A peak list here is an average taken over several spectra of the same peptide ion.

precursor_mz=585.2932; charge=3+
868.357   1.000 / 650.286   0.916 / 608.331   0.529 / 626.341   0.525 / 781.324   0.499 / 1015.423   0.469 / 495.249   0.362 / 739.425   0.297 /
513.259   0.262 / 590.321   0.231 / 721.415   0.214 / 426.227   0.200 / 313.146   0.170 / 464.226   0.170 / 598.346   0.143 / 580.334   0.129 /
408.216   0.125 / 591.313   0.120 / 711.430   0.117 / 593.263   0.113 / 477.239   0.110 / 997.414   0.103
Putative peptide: PNTISLLFSMGEWMK
Reliability: 0.99
Molecular formula: C80H124N18O22S2; Taxon: Zea mays; Order not fixed by the main ion series: P1-T3, W13-K15
Fragment annotation:
868.357   1.000 [y7] / 650.286   0.916 [y5] / 608.331   0.529 [b6-H2O] / 626.341   0.525 [b6] / 781.324   0.499 [y6] / 1015.423   0.469 [y8] / 495.249   0.362 [b5-H2O] / 739.425   0.297 [b7] /
513.259   0.262 [b5] / 590.321   0.231 [?] / 721.415   0.214 [b7-H2O] / 426.227   0.200 [b4] / 313.146   0.170 [b3] / 464.226   0.170 [y3] / 598.346   0.143 [a6] / 580.334   0.129 [?] /
408.216   0.125 [b4-H2O] / 591.313   0.120 [?] / 711.430   0.117 [a7] / 593.263   0.113 [y4] / 477.239   0.110 [?] / 997.414   0.103 [y8-H2O]

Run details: The sample analysed here came from Zea mays. Ions fragmented via CID.